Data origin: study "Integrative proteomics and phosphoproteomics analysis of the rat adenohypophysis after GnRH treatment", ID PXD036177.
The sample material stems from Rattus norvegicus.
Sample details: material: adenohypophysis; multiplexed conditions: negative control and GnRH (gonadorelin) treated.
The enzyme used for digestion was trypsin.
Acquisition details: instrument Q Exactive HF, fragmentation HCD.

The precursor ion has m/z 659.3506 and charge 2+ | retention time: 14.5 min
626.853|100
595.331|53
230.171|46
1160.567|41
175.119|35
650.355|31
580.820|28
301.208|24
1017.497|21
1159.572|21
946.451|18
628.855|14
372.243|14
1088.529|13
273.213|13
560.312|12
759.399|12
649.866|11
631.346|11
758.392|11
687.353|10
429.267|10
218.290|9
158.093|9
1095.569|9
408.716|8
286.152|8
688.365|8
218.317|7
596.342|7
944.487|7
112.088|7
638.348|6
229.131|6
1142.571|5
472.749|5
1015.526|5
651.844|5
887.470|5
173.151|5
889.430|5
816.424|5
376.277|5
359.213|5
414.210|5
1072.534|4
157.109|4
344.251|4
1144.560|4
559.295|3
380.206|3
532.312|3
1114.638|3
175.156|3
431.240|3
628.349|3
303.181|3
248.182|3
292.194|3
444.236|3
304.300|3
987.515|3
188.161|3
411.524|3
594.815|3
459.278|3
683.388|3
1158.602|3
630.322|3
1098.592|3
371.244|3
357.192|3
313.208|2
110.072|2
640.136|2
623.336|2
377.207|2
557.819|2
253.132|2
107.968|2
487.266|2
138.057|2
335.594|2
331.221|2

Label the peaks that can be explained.
m/z 175.12: y1
m/z 303.18: y3
m/z 431.24: y5
m/z 559.30: y7
m/z 630.32: y8
m/z 687.35: y9
m/z 758.39: y10
m/z 889.43: y11
m/z 946.45: y12
m/z 1017.50: y13
m/z 301.21: b1
m/z 372.24: b2
m/z 429.27: b3
m/z 560.31: b4
m/z 631.35: b5
m/z 688.37: b6
m/z 759.40: b7
m/z 816.42: b8
m/z 887.47: b9
m/z 944.49: b10
m/z 1015.53: b11
m/z 1072.53: b12
m/z 157.11: y1-H2O
m/z 158.09: y1-NH3
m/z 229.13: y2-NH3
m/z 286.15: y3-NH3
m/z 357.19: y4-NH3
m/z 414.21: y5-NH3
m/z 273.21: a1
m/z 344.25: a2
m/z 532.31: a4
m/z 650.36: prec-H2O++
m/z 112.09: imm R-NH3
m/z 230.17: tag ion

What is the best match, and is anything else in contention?
(tmt)-AAGMAGAGAGAGAR
Match confidence: almost certain

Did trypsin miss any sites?
No.